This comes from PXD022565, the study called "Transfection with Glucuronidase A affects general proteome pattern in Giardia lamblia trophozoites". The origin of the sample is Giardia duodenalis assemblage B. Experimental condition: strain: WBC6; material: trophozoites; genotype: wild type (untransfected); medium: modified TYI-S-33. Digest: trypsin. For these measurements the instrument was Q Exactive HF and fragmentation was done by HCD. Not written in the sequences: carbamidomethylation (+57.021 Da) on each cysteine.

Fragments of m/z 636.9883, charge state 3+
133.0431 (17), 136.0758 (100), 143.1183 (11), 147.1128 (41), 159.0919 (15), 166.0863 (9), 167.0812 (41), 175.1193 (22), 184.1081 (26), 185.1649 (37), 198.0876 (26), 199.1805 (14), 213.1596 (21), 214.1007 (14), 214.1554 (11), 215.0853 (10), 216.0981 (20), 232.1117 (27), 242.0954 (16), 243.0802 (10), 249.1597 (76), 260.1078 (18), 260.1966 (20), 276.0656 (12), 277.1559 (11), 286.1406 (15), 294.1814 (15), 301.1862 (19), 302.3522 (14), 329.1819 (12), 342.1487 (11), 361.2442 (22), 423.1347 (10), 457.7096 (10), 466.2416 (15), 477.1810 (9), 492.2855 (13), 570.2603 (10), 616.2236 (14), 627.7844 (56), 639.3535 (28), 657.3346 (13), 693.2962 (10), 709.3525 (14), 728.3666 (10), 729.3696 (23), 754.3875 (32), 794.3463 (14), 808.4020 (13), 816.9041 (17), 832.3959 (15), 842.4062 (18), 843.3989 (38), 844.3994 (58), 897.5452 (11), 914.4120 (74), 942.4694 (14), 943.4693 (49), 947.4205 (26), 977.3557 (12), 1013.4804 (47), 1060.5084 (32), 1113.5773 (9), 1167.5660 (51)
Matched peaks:
147.1128 y1
294.1814 y2
709.3525 y6
1167.5660 y10
816.9041 y14++
277.1559 b2
249.1597 a2
329.1819 int. INT
466.2416 int. NTLH
136.0758 Imm-Y
Match: YINTLHPDFVASQEFK [tentative]
Neutral mass: 1907.943 Da